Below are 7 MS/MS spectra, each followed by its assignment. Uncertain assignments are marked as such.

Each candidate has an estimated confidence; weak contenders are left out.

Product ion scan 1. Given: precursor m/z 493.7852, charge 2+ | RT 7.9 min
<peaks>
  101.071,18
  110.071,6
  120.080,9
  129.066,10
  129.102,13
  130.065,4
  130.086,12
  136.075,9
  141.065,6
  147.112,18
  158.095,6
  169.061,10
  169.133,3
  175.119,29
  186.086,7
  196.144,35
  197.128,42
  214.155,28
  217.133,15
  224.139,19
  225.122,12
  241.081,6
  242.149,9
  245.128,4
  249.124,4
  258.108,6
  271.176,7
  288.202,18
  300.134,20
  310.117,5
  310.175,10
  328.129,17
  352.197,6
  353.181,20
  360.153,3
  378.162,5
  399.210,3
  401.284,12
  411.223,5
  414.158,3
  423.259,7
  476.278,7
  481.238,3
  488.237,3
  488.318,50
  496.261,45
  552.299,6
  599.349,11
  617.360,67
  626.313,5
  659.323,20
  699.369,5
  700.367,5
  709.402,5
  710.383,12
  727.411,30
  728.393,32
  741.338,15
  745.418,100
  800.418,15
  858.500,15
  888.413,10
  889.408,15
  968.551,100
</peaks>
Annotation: 175.119: y1, 288.202: y2, 401.284: y3, 488.318: y4, 617.360: y5, 745.418: y6, 858.500: y7, 242.149: b2, 699.369: b6, 158.095: y1-NH3, 271.176: y2-NH3, 599.349: y5-H2O, 727.411: y6-H2O, 728.393: y6-NH3, 224.139: b2-H2O, 225.122: b2-NH3, 352.197: b3-H2O, 353.181: b3-NH3, 481.238: b4-H2O, 101.071: a1, 214.155: a2, 258.108: int(QE)
Hits: {"QLQESLLR": 0.99}

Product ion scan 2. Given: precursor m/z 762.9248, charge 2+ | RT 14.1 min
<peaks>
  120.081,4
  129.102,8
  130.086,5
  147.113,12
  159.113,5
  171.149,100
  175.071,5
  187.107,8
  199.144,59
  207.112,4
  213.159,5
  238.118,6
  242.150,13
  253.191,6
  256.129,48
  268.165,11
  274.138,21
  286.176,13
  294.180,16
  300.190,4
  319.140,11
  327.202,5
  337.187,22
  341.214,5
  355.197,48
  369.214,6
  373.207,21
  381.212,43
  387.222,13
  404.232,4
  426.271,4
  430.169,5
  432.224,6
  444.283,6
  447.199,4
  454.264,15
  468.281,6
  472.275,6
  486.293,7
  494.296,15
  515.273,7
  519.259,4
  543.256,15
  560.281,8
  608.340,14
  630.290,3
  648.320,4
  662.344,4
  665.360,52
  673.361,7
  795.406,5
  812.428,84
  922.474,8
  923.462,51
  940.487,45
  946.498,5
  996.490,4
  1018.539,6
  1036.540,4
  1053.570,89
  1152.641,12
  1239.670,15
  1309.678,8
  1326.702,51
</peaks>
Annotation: 147.113: y1, 294.180: y2, 381.212: y3, 494.296: y4, 608.340: y5, 665.360: y6, 812.428: y7, 940.487: y8, 1053.570: y9, 1152.641: y10, 1239.670: y11, 1326.702: y12, 199.144: b2, 286.176: b3, 373.207: b4, 472.275: b5, 129.102: y1-H2O, 130.086: y1-NH3, 795.406: y7-NH3, 922.474: y8-H2O, 923.462: y8-NH3, 1036.540: y9-NH3, 1309.678: y12-NH3, 268.165: b3-H2O, 355.197: b4-H2O, 454.264: b5-H2O, 171.149: a2, 444.283: a5, 159.113: int(VS-CO), 175.071: int(SS), 187.107: int(VS), 213.159: int(VL), 242.150: int(LQ), 256.129: int(VSS-H2O), 274.138: int(VSS), 300.190: int(SVL), 319.140: int(FGN), 387.222: int(SSVL), 432.224: int(FGNI), 447.199: int(QFGN), 120.081: imm(F)
Hits: {"VVSSVLQFGNISFK": 0.99}

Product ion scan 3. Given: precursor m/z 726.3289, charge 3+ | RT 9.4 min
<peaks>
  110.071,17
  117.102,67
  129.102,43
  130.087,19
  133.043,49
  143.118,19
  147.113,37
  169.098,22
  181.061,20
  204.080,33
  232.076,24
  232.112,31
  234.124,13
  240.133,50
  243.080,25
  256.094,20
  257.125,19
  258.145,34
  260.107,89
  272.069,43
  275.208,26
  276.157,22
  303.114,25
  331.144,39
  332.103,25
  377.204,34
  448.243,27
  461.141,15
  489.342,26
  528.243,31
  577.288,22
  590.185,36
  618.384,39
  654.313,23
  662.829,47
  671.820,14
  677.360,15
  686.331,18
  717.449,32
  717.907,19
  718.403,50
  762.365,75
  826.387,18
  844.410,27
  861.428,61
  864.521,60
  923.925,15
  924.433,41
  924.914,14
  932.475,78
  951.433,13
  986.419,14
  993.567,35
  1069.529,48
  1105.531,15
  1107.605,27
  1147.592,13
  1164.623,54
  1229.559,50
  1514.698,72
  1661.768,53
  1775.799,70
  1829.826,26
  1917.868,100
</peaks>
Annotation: 147.113: y1, 276.157: y2, 377.204: y3, 448.243: y4, 577.288: y5, 762.365: y7, 861.428: y8, 932.475: y9, 1069.529: y10, 1229.559: y11, 671.820: y12 2+, 1514.698: y14, 1661.768: y15, 1775.799: y16, 923.925: y17 2+, 1917.868: y18, 260.107: b2, 331.144: b3, 951.433: b18 2+, 129.102: y1-H2O, 130.087: y1-NH3, 258.145: y2-H2O, 844.410: y8-NH3, 662.829: y12-H2O 2+, 1829.826: y17-NH3, 232.112: a2, 204.080: int(C[Carbamidomethyl]A-CO), 232.076: int(C[Carbamidomethyl]A), 257.125: int(AAN), 303.114: int(C[Carbamidomethyl]AA), 110.071: imm(H), 133.043: imm(C(cam))
Hits: {"VC[Carbamidomethyl]AANFGDIC[Carbamidomethyl]HAVGQEATEK": 0.99}

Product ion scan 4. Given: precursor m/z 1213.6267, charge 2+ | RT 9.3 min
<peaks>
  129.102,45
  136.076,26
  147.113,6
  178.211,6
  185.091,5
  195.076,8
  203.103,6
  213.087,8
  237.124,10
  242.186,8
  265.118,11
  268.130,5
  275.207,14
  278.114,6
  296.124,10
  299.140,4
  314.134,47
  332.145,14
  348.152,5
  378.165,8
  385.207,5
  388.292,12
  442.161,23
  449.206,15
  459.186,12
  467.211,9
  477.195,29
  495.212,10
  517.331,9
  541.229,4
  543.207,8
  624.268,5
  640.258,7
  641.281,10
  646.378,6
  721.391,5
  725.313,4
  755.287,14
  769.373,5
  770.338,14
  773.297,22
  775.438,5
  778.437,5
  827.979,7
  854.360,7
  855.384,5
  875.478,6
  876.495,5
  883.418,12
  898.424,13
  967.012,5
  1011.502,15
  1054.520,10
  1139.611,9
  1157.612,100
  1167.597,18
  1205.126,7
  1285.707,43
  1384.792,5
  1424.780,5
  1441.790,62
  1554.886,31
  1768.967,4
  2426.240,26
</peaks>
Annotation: 147.113: y1, 275.207: y2, 388.292: y3, 517.331: y4, 646.378: y5, 875.478: y7, 1157.612: y10, 1285.707: y11, 1384.792: y12, 1441.790: y13, 721.391: y13 2+, 1554.886: y14, 1768.967: y16, 332.145: b3, 495.212: b4, 773.297: b6, 129.102: y1-H2O, 1139.611: y10-H2O, 1424.780: y13-NH3, 876.495: y16-NH3 2+, 213.087: b2-H2O, 314.134: b3-H2O, 477.195: b4-H2O, 640.258: b5-H2O, 755.287: b6-H2O, 854.360: b7-H2O, 203.103: a2, 467.211: a4, 1205.126: prec-NH3 2+, 2426.240: prec, 237.124: int(TY-CO), 242.186: int(LK), 265.118: int(TY), 378.165: int(YDV), 385.207: int(DVLG), 442.161: int(YYD), 541.229: int(YYDV), 543.207: int(TYYD), 136.076: imm(Y)
Hits: {"ETTYYDVLGVKPNATQEELKK": 0.99}

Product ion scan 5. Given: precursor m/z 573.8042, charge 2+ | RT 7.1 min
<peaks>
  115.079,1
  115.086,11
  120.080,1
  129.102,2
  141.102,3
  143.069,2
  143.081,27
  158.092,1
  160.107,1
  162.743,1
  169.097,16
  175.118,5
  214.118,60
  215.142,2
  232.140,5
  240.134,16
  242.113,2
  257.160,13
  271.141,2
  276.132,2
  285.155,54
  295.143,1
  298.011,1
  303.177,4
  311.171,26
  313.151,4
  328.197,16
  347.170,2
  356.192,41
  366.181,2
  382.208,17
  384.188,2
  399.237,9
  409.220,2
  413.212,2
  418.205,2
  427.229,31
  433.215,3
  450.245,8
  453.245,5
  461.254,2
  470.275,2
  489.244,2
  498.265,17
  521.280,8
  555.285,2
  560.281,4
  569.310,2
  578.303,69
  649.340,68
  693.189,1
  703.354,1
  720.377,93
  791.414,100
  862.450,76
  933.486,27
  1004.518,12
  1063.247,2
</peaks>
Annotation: 175.118: y1, 232.140: y2, 303.177: y3, 450.245: y4, 521.280: y5, 578.303: y6, 649.340: y7, 720.377: y8, 791.414: y9, 862.450: y10, 933.486: y11, 1004.518: y12, 143.081: b2, 214.118: b3, 285.155: b4, 356.192: b5, 427.229: b6, 498.265: b7, 158.092: y1-NH3, 433.215: y4-NH3, 703.354: y8-NH3, 409.220: b6-H2O, 115.086: a2, 257.160: a4, 328.197: a5, 399.237: a6, 271.141: int(AAAG), 276.132: int(GAF), 347.170: int(AGAF), 120.080: imm(F)
Hits: {"AAAAAAAAGAFAGR": 0.99}

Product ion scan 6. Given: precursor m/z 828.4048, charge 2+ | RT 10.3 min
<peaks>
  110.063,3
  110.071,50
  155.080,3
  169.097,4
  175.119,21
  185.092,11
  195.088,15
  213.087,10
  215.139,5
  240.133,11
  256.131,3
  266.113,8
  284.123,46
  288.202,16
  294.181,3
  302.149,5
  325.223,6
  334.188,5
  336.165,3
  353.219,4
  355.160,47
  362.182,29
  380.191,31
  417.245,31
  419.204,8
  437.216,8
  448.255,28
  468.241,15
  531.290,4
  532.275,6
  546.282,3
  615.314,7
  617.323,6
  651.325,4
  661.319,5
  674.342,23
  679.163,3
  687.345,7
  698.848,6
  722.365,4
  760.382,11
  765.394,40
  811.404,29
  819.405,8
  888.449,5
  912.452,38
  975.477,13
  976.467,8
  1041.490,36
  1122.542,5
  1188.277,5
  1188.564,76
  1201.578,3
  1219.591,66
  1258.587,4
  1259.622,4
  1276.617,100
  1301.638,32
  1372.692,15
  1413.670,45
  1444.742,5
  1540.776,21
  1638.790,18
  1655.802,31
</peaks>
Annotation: 175.119: y1, 288.202: y2, 417.245: y3, 546.282: y4, 617.323: y5, 674.342: y6, 811.404: y7, 912.452: y8, 1041.490: y9, 1188.564: y10, 1301.638: y11, 651.325: y11 2+, 1372.692: y12, 722.365: y13 2+, 1540.776: y14, 213.087: b2, 284.123: b3, 355.160: b4, 468.241: b5, 615.314: b6, 266.113: b3-H2O, 185.092: a2, 256.131: a3, 819.405: prec-H2O 2+, 1655.802: prec, 169.097: int(PA), 195.088: int(HG), 240.133: int(PAA), 353.219: int(PAAL), 110.071: imm(H)
Hits: {"DPAALFETHGAEEIR": 0.99}

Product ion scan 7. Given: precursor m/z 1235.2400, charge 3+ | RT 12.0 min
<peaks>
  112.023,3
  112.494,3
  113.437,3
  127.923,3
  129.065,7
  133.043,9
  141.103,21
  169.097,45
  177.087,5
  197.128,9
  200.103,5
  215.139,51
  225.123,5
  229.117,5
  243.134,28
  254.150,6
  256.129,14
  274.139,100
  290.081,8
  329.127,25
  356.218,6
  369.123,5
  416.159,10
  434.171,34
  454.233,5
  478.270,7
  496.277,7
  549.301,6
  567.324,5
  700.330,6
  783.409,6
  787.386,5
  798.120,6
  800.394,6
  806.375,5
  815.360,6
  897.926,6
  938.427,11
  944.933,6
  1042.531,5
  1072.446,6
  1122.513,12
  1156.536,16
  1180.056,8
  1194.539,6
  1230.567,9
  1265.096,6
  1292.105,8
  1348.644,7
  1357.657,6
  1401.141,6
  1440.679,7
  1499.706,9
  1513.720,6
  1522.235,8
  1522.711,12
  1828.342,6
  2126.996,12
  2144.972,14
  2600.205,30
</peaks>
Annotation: 177.087: y2, 274.139: y3, 434.171: y4, 243.134: b2, 356.218: b3, 1230.567: b12, 897.926: b17 2+, 2600.205: b24, 256.129: y3-H2O, 416.159: y4-H2O, 225.123: b2-H2O, 496.277: b5-H2O, 1292.105: b24-NH3 2+, 1348.644: b25-NH3 2+, 215.139: a2, 129.065: int(GA), 141.103: int(PA-CO), 169.097: int(PA), 200.103: int(AQ), 229.117: int(DI), 290.081: int(EC[Carbamidomethyl]), 329.127: int(C[Carbamidomethyl]PA), 133.043: imm(C(cam))
Hits: {"EILGTAQSVGC[Carbamidomethyl]NVDGRHPHDIIDDINSGAVEC[Carbamidomethyl]PAS": 0.60, "other": 0.40}

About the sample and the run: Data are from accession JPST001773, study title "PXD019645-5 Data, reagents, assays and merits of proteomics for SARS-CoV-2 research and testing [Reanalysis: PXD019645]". Digestion enzyme: trypsin. Instrument for these spectra: Orbitrap Fusion Lumos.